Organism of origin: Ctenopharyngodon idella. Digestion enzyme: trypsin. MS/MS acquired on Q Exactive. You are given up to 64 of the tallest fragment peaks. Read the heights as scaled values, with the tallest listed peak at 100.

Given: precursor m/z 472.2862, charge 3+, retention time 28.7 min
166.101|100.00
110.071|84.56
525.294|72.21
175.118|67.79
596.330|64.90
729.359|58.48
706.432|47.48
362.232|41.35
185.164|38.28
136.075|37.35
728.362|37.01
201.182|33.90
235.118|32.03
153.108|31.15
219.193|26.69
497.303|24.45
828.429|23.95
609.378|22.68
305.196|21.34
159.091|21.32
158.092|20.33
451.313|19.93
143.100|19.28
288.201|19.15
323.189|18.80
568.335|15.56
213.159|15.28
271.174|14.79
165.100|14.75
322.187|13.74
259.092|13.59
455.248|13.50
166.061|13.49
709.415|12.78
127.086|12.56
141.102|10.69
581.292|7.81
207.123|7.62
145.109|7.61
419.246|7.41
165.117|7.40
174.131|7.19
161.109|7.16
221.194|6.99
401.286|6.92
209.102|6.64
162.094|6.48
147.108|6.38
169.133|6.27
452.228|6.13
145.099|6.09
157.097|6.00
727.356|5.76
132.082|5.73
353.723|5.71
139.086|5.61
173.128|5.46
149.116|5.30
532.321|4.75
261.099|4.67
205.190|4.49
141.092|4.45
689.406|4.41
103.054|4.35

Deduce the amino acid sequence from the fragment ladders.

Precursor record: m/z 472.2862 | charge 3+ | neutral mass 1413.837 Da.

In the y series, reading runs from the C-terminus and begins at water plus a proton (19.018):
y1 175.118: +156.100 = R
y2 288.201: +113.083 = L/I
y3 401.286: +113.085 = L/I
y5 609.378: +208.092 = a gap consistent with A + H
y6 706.432: +97.054 = P
From the last y ion up to MH+: 708.41 = an unassigned stretch

b ions, from the N-terminus, starting at a proton (1.007):
b1 362.232: +361.225 = G with the terminal +304.21
b2 525.294: +163.062 = Y
b3 596.330: +71.036 = A
b4 709.415: +113.085 = L/I

Combined: [iTRAQ8plex]-GYALP[gap 208.092]LLR. These steps give only the mass of each gap. I and L are not distinguished.

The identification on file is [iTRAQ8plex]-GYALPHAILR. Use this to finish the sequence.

208.092 Da is HA, whose residues add up to 208.096.
Whole peptide: calculated 1413.840 Da, measured 1413.837.

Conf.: 99%
Explained peaks:
ion	m/z
imm H	110.07
imm Y	136.08
y1-NH3	158.09
y1	175.12
internal-PH-CO	207.12
internal-HA	209.10
internal-PH	235.12
y2-NH3	271.17
y2	288.20
y5^2	305.20
internal-HAI	322.19
y6^2	353.72
b1	362.23
y3	401.29
a2	497.30
b2	525.29
internal-PHAIL	532.32
a3	568.34
b3	596.33
y5	609.38
y6-NH3	689.41
y6	706.43
b4	709.42